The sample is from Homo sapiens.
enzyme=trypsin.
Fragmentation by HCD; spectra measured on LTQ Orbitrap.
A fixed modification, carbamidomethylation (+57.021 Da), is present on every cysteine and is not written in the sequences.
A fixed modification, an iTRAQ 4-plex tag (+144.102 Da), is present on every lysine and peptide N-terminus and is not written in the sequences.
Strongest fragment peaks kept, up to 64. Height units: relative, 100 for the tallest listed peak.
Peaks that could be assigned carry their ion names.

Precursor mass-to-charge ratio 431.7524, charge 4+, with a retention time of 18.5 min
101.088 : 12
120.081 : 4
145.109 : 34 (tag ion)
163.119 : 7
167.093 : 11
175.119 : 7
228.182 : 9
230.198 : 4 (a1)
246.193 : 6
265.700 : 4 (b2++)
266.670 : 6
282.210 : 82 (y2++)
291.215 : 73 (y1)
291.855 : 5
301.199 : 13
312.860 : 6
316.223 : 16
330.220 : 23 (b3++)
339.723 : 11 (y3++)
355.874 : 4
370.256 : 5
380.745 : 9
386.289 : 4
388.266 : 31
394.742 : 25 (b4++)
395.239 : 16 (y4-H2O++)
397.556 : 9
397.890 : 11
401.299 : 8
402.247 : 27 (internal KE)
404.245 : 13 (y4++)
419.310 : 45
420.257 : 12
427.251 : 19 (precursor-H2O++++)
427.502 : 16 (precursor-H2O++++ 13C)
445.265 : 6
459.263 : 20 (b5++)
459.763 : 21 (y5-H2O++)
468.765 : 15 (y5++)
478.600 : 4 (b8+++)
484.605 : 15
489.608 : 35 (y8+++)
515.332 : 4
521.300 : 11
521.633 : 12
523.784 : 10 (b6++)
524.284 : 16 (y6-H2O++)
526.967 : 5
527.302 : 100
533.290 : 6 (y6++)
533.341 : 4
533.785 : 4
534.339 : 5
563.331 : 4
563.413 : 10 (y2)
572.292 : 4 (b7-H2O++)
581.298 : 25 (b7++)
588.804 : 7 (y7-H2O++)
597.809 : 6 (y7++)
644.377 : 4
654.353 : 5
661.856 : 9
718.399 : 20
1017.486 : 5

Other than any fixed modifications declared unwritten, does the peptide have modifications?
No modifications to list.

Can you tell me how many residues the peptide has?
Length: 9 residues.

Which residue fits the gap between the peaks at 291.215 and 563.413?
Gap of 272.198 observed, consistent with residue mass 272.197 for lysine (K) with an iTRAQ 4-plex tag.

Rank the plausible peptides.
LKEEEEDKK
Match confidence: 0.99
Could also be: n/a